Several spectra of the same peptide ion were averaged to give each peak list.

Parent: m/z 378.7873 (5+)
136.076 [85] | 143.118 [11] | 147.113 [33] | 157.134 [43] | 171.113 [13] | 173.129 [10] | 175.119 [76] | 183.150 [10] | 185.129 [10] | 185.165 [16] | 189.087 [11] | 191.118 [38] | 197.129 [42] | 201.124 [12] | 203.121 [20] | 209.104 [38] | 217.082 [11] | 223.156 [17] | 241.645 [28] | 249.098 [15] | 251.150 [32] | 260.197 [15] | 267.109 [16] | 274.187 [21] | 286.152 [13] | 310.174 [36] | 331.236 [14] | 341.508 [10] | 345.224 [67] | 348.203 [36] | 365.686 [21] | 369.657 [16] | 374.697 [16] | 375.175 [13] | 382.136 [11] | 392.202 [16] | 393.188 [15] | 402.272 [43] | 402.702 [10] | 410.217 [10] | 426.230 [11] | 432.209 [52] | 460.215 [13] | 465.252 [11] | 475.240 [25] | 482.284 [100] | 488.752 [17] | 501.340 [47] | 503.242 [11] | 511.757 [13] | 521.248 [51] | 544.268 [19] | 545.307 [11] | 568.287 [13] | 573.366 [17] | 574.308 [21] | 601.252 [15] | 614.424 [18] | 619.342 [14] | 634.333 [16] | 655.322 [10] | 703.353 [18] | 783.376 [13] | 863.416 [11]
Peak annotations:
175.119 y1 +R
274.187 y2 +V
345.224 y3 +A
482.284 y4 +H
241.645 y4++
619.342 y5 +H
310.174 y5++
374.697 y6++ +E
863.416 y7 +D
432.209 y7++
488.752 y8++ +I
544.268 y9-NH3++
348.203 internal PLH
382.136 internal DEH
568.287 internal PLHYG
655.322 internal PLHYGS
136.076 imm Y
Possible peptides:
1) MPLHYGSQIDEHHAVR, probability 99%
Formula: C82H124N26O24S
Intensity explained: 40%
Cleavages seen: 8 of 15
Protein's organism: Escherichia coli
Stretches of unproven order: M1-Q8

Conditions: The sample analysed here came from Escherichia coli. Peptide fragmentation: HCD.